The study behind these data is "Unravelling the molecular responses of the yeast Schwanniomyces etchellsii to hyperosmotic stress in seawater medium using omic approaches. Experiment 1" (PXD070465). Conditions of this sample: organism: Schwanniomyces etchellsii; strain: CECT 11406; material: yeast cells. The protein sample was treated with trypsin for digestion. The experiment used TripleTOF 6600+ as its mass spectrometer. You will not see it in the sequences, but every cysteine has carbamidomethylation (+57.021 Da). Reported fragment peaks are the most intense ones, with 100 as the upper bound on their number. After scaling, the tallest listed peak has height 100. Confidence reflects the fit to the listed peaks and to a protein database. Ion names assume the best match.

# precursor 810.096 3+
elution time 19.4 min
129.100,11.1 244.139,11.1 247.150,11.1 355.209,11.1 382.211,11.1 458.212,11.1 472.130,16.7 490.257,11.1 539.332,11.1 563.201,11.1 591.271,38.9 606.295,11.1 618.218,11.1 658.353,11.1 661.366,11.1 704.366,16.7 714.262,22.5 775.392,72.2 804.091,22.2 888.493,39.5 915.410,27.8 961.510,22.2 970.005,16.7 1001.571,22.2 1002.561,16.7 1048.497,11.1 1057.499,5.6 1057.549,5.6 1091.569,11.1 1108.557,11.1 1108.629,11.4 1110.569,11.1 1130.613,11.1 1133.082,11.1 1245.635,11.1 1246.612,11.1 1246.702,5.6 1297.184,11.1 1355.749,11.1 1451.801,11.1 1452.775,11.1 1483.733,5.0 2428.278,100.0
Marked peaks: 606.295: y5; 961.510: y9; 970.005: y18²⁺; 1091.569: y20²⁺; 490.257: b4; 1133.082: b21-NH3²⁺; 804.091: prec-H2O³⁺
Matches:
1) VFDKNTSGKPFVFGLGKGECIK, probability 60%
2) another sequence or form, probability 40%